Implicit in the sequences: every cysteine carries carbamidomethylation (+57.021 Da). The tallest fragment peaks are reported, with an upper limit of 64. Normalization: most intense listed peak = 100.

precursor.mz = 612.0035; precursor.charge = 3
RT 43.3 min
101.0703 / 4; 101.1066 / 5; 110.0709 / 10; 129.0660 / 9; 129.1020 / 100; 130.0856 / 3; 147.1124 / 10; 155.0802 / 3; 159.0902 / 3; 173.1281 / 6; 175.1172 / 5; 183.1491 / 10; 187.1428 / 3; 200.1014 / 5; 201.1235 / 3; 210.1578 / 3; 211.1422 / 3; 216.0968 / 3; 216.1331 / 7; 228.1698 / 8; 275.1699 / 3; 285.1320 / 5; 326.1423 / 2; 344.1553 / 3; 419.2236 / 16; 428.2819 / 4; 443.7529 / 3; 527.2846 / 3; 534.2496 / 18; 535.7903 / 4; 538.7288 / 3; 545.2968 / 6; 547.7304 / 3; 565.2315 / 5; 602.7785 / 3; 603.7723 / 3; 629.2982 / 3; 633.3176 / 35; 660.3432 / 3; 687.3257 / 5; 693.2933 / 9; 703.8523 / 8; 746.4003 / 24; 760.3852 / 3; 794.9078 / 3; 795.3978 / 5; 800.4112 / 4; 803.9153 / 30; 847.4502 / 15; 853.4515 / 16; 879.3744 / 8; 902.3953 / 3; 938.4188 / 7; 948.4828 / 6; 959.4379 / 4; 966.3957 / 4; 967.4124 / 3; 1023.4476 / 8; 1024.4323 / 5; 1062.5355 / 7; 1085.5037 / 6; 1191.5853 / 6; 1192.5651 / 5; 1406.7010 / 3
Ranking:
1. KVSISKENTTIVDGSGAK, near certain
Mods: none; Molecular formula: C77H136N22O29; Cleavages seen: 14 of 17; Observed mass: 1832.989 Da; Order not shown by the fragments: S3-I4, G14-S15, G16-A17
Marked peaks:
y(1)-H2O	129.1020
y(7)	633.3176
y(16)++	803.9153
y(8)	746.4003
y(6)	534.2496
y(17)++	853.4515
y(5)	419.2236
y(9)	847.4502
y(1)	147.1124
b(2)	228.1698
y(14)++	703.8523
internal SK	216.1331
y(11)	1062.5355
y(12)	1191.5853
y(10)	948.4828
a(1)	101.1066
y(16)-NH3++	795.3978
b(4)	428.2819
b(10)-H2O++	535.7903
b(16)-NH3++	800.4112
b(2)-H2O	210.1578
y(3)	275.1699
y(1)-NH3	130.0856
b(2)-NH3	211.1422
y(2)-NH3	201.1235
y(13)++	660.3432
y(16)-H2O++	794.9078
y(14)	1406.7010
b(8)++	443.7529
internal NT	216.0968
Probably mixed in: GAAGSWQM(+15.99)ENR, 2+, precursor 611.77. Ions: b(2) 129.0660, y(1) 175.1172, b(3) 200.1014, b(5) 344.1553, y(5) 693.2933, y(6) 879.3744

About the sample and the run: FASP (pure cultures, matrix 1) or S-Trap (matrices 2, 3) lysis and tryptic digestion, C18 desalting; peptides mixed at defined ratios; 1 µg on 75 cm C18 nanoLC, 140 min gradient, Orbitrap Exploris 480 DDA top15. Proteins were cut into peptides with trypsin. Setup: Orbitrap Exploris 480, HCD.